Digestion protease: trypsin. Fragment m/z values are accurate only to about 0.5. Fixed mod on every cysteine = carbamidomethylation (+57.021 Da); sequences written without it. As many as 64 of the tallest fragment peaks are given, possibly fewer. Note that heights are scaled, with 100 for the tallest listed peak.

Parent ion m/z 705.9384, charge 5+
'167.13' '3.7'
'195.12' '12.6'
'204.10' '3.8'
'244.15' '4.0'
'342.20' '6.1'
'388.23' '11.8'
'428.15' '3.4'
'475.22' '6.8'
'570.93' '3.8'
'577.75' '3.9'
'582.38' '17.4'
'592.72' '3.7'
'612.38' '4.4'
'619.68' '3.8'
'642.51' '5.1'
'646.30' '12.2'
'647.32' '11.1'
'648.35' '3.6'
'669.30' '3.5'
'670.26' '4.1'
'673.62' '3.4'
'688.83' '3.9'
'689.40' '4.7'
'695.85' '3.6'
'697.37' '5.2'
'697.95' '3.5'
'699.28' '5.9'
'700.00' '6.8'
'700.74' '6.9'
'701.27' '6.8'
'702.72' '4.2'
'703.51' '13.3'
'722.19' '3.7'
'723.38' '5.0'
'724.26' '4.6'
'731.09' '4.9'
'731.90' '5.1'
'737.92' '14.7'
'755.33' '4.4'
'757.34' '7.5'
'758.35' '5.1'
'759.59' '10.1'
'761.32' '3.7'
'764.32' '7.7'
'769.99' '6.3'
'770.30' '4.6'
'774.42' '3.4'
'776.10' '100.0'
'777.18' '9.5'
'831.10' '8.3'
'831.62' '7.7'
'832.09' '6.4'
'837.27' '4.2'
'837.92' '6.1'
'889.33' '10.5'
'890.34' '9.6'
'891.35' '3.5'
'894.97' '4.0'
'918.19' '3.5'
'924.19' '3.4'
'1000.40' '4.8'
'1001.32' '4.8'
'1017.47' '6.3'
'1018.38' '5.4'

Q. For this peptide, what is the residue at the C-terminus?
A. Lysine (K)

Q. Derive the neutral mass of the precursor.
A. Taking the proton mass 1.00728 off the m/z and then multiplying by 5 gives 3524.656 Da.

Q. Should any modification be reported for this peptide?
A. No reportable modification.

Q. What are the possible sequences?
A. GHFHMIVIHHKGGQAHHGTQNPSQDQGNSPSGK (prob. 0.99)

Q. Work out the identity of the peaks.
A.
167.13 → a2
195.12 → b2
204.10 → y2
342.20 → b3
388.23 → y4
475.22 → y5
646.30 → y7
723.38 → b6
737.92 → b20+++
757.34 → y8-NH3
774.42 → y8
776.10 → b21+++
889.33 → y9
1000.40 → y10-NH3
1017.47 → y10

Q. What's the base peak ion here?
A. The peak at m/z 776.10 comes from b21+++, that is, the first 21 residues (GHFHMIVIHHKGGQAHHGTQN), charge 3+.

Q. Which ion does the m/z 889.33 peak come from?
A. m/z 889.33 is y9: the last 9 residues (DQGNSPSGK), charge 1+.